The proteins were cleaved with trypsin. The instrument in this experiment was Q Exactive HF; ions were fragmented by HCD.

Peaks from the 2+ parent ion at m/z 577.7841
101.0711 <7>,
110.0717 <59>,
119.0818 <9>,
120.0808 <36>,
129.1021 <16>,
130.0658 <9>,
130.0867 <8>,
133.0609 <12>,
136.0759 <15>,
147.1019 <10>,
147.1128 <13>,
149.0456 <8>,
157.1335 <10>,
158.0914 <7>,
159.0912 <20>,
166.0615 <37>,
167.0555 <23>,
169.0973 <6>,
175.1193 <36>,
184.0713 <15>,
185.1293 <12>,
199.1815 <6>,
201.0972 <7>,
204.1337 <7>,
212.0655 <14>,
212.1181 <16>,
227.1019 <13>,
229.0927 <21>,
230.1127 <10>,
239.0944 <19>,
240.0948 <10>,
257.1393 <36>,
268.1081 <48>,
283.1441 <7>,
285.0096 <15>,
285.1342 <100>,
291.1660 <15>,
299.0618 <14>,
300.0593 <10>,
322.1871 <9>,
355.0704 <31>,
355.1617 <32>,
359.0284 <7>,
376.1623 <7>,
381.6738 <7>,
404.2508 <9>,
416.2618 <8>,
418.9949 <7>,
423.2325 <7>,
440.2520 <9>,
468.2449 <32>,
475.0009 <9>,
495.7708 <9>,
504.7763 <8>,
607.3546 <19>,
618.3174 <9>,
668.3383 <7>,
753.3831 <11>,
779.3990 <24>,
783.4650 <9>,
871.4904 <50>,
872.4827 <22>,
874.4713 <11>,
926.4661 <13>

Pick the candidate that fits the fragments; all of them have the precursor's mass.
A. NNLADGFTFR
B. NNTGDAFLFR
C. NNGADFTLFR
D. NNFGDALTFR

The answer is D. The b and y ion matches total 5 for A, 4 for B, 4 for C and 8 for D.

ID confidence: confident
Explained peaks: [(175.1193, "y1"), (322.1871, "y2"), (423.2325, "y3"), (607.3546, "y5"), (779.3990, "y7"), (926.4661, "y8"), (229.0927, "b2"), (376.1623, "b3"), (158.0914, "y1-NH3"), (212.0655, "b2-NH3"), (201.0972, "a2"), (120.0808, "immonium F")]